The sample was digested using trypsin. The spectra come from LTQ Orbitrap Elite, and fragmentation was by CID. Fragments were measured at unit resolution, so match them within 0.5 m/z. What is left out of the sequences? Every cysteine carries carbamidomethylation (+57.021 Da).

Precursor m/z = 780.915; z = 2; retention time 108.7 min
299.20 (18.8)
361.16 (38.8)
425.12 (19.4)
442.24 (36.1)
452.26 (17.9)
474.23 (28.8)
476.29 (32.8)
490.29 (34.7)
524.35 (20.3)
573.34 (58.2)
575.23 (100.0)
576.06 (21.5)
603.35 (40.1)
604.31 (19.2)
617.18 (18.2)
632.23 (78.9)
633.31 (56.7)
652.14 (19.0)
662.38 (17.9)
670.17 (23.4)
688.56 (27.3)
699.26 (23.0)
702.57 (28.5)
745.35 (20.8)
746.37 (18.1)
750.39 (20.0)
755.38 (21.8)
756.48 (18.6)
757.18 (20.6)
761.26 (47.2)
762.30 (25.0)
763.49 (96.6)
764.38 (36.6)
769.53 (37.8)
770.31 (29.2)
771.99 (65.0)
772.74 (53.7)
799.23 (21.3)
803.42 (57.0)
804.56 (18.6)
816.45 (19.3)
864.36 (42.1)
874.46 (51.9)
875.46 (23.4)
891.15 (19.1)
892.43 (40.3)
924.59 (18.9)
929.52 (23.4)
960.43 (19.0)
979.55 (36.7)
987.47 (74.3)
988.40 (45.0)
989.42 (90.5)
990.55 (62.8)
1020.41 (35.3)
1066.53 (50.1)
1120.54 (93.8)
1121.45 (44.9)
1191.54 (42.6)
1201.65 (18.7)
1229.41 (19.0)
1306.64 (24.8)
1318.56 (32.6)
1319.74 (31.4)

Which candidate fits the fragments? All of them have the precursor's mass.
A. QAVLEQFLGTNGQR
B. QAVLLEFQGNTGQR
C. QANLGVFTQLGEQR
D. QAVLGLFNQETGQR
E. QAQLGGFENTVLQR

It's A: QAVLEQFLGTNGQR. b and y ions that find a matching peak: 10 for A, 5 for B, 0 for C, 6 for D and 3 for E.

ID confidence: very high, 99%
Ion assignments: 575.23 y5 | 632.23 y6 | 771.99 p-H2O^2 | 892.43 y8 | 1020.41 y9 | 474.23 y4 | 929.52 b8 | 576.06 y5 isotope | 799.23 b7-NH3 | 745.35 y7 | 524.35 b5-NH3 | 816.45 b7 | 652.14 b6-NH3 | 299.20 b3 | 1201.65 b11